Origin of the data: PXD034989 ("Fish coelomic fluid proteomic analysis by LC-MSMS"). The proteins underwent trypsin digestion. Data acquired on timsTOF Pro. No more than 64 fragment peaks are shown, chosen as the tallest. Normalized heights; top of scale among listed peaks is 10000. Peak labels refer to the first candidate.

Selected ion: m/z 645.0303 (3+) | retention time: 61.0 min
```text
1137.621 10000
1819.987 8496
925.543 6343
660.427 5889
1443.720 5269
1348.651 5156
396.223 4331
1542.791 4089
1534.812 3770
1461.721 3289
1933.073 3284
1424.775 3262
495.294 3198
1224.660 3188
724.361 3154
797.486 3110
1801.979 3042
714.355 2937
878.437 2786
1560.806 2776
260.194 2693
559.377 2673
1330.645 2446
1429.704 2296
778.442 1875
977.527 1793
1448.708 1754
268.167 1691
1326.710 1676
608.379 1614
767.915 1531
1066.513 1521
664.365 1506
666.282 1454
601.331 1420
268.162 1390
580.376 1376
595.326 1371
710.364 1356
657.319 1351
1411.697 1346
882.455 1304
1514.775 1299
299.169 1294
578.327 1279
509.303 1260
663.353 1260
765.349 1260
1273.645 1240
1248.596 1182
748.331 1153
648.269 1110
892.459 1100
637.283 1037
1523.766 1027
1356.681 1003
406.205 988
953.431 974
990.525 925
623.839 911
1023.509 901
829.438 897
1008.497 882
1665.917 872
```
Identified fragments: 260.194 = y2+ | 559.377 = y5+ | 660.427 = y6+ | 797.486 = y7+ | 925.543 = y9+ | 1137.621 = y11+ | 1224.660 = y12+ | 663.353 = y13++ | 1424.775 = y14+ | 1665.917 = y16+ | 1819.987 = y18+ | 268.167 = b3+ | 509.303 = b5+ | 608.379 = b6+ | 1273.645 = b13+ | 1461.721 = b15+ | 1560.806 = b16+ | 1534.812 = y15-H2O+ | 767.915 = y15-H2O++ | 1801.979 = y18-H2O+ | 778.442 = b8-H2O+ | 990.525 = b10-H2O+ | 1356.681 = b14-H2O+ | 1443.720 = b15-H2O+ | 1542.791 = b16-H2O+ | 580.376 = a6+ | 1933.073 = precursor+ | 268.162 = int PGL | 299.169 = int GLQ | 396.223 = int PGLQ | 495.294 = int PGLQV
Peptide candidates:
  LPGLQVTSPDGAHTSVIIK | 0.99
Modified residues: none; Chemical formula: C86H145N23O27; Monoisotopic mass: 1932.0680 Da; Error: +0.5 ppm; Bonds covered: 13 of 18; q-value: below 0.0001; Order not fixed by the main ion series: P2-G3, L4-Q5, P9-D10, G11-A12, I18-K19